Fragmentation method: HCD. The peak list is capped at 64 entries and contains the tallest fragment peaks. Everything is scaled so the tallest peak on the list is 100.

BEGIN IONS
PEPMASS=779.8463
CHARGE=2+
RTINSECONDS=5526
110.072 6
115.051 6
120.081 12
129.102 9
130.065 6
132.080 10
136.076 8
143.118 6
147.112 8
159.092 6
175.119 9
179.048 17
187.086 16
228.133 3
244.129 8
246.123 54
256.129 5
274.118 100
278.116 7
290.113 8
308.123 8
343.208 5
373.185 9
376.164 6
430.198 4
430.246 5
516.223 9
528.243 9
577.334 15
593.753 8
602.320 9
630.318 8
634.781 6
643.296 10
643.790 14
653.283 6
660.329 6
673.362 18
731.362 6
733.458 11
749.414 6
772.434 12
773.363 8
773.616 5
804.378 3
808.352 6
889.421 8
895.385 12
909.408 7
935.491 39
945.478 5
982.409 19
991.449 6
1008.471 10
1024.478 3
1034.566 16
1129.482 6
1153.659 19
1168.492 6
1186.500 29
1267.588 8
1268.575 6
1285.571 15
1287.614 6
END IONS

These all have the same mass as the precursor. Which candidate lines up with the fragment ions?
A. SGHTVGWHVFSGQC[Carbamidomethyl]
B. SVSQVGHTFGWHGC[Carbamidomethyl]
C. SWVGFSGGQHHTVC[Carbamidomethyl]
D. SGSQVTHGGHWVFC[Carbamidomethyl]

Answer: C

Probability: 99%
Identified fragments: 110.072 = imm(H), 115.051 = int GG, 120.081 = imm(F), 159.092 = imm(W), 179.048 = y1, 246.123 = a2, 274.118 = b2, 278.116 = y2, 373.185 = b3, 516.223 = y4, 593.753 = y11^2, 634.781 = y12-17^2, 643.296 = y12^2, 653.283 = y5, 895.385 = y8, 982.409 = y9, 1129.482 = y10, 1168.492 = y11-18, 1186.500 = y11, 1285.571 = y12